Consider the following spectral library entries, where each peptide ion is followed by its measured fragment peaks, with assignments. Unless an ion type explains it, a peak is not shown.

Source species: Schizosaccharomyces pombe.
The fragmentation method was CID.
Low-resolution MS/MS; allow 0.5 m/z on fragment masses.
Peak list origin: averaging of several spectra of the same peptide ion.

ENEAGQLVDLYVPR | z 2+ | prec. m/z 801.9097
272.30 44 y2
371.10 58 y3
534.50 54 y4
647.40 28 y5
762.50 95 y6
763.60 22 y6 13C
861.60 62 y7
862.60 7 y7 13C
974.70 58 y8
1159.70 51 y10
1232.50 100 b11
1313.70 19 b12-H2O
1331.70 77 b12
1332.60 19 b12 13C
Chance of being right: 0.99

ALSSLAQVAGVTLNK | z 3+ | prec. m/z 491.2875
157.00 4 a2
185.20 4 b2
261.20 6 y2
287.70 14 y5^2+
351.90 11 y7^2+
374.30 18 y3
376.80 12 b8-H2O^2+
385.70 14 b8^2+
401.30 11 y8^2+
412.40 49 b9-H2O^2+
421.30 41 b9^2+
449.80 5 b10^2+
543.20 7 b6
550.00 15 b12^2+
574.40 10 y5
606.20 11 b13^2+
631.40 100 y6
644.20 29 y13^2+
671.20 11 b7
702.30 21 y7
770.20 21 b8
997.70 3 b11
Chance of being right: 0.99

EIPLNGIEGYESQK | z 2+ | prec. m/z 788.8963
362.10 2 y3
491.30 2 y4
667.80 100 y12^2+
711.40 6 y6
712.30 2 y6 13C
840.40 6 y7
841.30 1 y7 13C
1010.50 10 y9
1011.50 4 y9 13C
1124.60 4 y10
1334.60 4 y12
Chance of being right: 0.99

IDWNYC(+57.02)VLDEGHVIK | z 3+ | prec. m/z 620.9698
229.10 4 b2
553.50 7 y5
666.90 8 y11^2+
724.10 13 y12^2+
797.50 5 y7
801.20 11 b13^2+
816.90 100 y13^2+
849.10 11 b14-H2O^2+
857.80 11 b14^2+
874.60 36 y14^2+
951.40 2 b7
Chance of being right: 0.99

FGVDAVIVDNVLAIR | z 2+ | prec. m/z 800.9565
359.40 37 y3
419.40 7 b4
472.40 21 y4
490.40 7 b5
571.30 12 b6-H2O
589.30 31 b6
684.30 7 b7-H2O
685.50 29 y6
686.50 14 y6 13C
702.40 30 b7
727.90 7 y14^2+
783.40 23 y7-NH3 or b8-H2O
899.50 63 y8
900.50 17 y8 13C
916.40 11 b9
1012.60 100 y9
1013.60 24 y9 13C
1111.70 22 y10
1112.70 14 y10 13C
1129.60 13 b11
1242.50 50 b12
1243.60 15 b12 13C
1313.80 13 b13
1426.80 34 b14
1427.80 13 b14 13C
Chance of being right: 0.99

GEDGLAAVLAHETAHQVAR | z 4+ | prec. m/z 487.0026
187.10 4 b2
468.40 12 y13^3+
524.90 3 y9^2+
529.80 3 y15^3+
548.80 13 y16^3+
560.50 3 y10^2+
587.10 100 y17^3+
617.00 3 y11^2+
Chance of being right: 0.99